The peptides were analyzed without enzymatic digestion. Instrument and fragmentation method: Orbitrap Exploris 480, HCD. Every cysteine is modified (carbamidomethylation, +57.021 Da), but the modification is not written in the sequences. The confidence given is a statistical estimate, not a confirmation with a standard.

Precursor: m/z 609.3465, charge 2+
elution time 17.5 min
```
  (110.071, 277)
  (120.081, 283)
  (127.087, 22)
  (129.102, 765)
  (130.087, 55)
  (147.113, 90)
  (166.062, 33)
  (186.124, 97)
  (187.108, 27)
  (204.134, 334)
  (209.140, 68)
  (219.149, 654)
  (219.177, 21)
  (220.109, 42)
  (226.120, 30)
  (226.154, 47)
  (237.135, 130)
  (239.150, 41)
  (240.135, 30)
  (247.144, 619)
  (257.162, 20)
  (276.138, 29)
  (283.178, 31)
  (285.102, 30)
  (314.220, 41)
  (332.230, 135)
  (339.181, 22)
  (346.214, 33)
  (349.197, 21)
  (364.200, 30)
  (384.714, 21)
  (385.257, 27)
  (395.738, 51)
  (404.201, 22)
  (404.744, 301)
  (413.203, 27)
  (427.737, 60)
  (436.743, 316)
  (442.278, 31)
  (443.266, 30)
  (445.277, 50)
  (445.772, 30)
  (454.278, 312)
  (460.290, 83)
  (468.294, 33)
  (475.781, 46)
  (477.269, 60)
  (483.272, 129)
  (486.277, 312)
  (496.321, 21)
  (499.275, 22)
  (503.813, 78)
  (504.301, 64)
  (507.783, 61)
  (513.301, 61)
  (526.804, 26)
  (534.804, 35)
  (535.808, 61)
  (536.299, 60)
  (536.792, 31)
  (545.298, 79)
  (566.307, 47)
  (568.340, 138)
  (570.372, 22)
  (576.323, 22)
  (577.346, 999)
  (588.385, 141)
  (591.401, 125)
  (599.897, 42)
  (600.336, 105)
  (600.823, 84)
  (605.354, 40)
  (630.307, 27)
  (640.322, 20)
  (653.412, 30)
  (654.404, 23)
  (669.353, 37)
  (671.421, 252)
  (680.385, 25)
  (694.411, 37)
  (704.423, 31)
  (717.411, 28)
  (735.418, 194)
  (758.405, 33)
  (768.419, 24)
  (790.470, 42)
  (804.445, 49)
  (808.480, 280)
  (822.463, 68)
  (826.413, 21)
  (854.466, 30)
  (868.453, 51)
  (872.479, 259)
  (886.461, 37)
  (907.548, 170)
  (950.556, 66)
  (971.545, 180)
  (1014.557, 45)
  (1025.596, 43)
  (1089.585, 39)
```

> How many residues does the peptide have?
Number of residues: 10.

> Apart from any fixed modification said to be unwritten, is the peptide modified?
The answer is yes: oxidation on M5.

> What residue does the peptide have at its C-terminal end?
The residue is lysine (K).

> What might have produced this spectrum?
FVVHM(+15.99)KQKGK (0.99)

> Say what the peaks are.
ion	m/z
immonium H	110.071
immonium F	120.081
y1-H2O	129.102
y1-NH3	130.087
y1	147.113
y2-H2O	186.124
y2-NH3	187.108
y2	204.134
internal VH-CO	209.140
a2	219.149
internal VH	237.135
b2	247.144
internal KQ	257.162
internal M(+15.99)K	276.138
internal HM(+15.99)	285.102
y3-H2O	314.220
y3	332.230
b3	346.214
internal KQK	385.257
y7-CH4SO++	404.744
y7++	436.743
y4-H2O	442.278
y4-NH3	443.266
y8-CH4SO++	454.278
y4	460.290
b4	483.272
y8++	486.277
y9-CH4SO++	503.813
b8++	507.783
y9++	535.808
b9++	536.299
b5-CH4SO	566.307
prec-CH4SO++	577.346
y5	588.385
prec-H2O++	600.336
b5	630.307
y6-CH4SO	671.421
y6	735.418
b6	758.405
y7-CH4SO	808.480
b7-CH4SO	822.463
b7-H2O	868.453
y7	872.479
b7	886.461
y8-CH4SO	907.548
b8-CH4SO	950.556
y8	971.545
b8	1014.557

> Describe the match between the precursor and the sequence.
+2.8 ppm, based on a calculated m/z of 609.3448.

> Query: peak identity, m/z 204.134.
m/z 204.134 is identified as y2, representing the last 2 residues (GK), charge 1+.